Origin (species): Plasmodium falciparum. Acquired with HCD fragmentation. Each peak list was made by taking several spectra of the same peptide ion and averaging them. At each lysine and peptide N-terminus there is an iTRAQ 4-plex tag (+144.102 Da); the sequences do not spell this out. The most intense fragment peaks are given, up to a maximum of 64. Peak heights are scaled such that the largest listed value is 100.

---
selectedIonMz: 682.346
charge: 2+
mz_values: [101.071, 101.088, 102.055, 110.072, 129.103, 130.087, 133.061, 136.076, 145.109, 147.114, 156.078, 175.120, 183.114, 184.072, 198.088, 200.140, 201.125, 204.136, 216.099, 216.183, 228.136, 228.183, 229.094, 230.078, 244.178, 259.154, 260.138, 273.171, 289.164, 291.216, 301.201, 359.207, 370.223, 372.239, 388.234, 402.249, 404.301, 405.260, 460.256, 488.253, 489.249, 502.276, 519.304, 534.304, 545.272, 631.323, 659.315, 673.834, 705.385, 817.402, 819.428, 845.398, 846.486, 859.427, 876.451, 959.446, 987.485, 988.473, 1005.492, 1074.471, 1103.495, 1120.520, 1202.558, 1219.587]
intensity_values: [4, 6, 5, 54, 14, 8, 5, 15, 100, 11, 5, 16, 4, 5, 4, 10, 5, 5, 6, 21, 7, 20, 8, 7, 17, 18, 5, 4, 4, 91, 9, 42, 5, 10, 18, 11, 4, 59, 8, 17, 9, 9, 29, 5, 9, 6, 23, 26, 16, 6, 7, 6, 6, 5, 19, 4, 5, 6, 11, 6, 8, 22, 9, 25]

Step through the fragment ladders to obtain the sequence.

The precursor's neutral mass is 1362.677 Da, given m/z 682.346 and charge 2+.

From the C-terminus, the y series, with water plus one proton (19.018) as its origin:
y1 291.216: +272.198 = K(+144.10)
y2 405.260: +114.044 = N
y3 519.304: +114.044 = N
y4 705.385: +186.081 = W
y5 819.428: +114.043 = N
y6 876.451: +57.023 = G
y7 1005.492: +129.041 = E
y8 1120.520: +115.028 = D
What remains between the final y ion and the whole peptide (MH+)? 243.16 = V with the terminal +144.10

Series: b; read from: N-terminus; start: a proton (1.007):
b1 244.178: +243.171 = V with the terminal +144.10
b2 359.207: +115.029 = D
b3 488.253: +129.046 = E
b4 545.272: +57.019 = G
b5 659.315: +114.043 = N
b6 845.398: +186.083 = W
b7 959.446: +114.048 = N
Beyond the last b ion, up to the whole peptide (MH+, less water): 386.23 = possibly K(+144.10) + N

Assigned peptide VDEGNWNNK, theoretical mass 1362.677 Da.

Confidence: confident, 99%
Peak annotations: Imm-E 102.055 | intact tag 145.109 | a1 216.183 | NN internal 229.094 | b1 244.178 | y1 291.216 | b2 359.207 | y2-NH3 388.234 | y2 405.260 | a3 460.256 | b3 488.253 | b3 M+1 489.249 | y3-NH3 502.276 | y3 519.304 | b4 545.272 | a5 631.323 | b5 659.315 | p-NH3(2+) 673.834 | y4 705.385 | a6 817.402 | y5 819.428 | b6 845.398 | y6-NH3 859.427 | y6 876.451 | b7 959.446 | y7-H2O 987.485 | y7-NH3 988.473 | y7 1005.492 | y8-NH3 1103.495 | y8 1120.520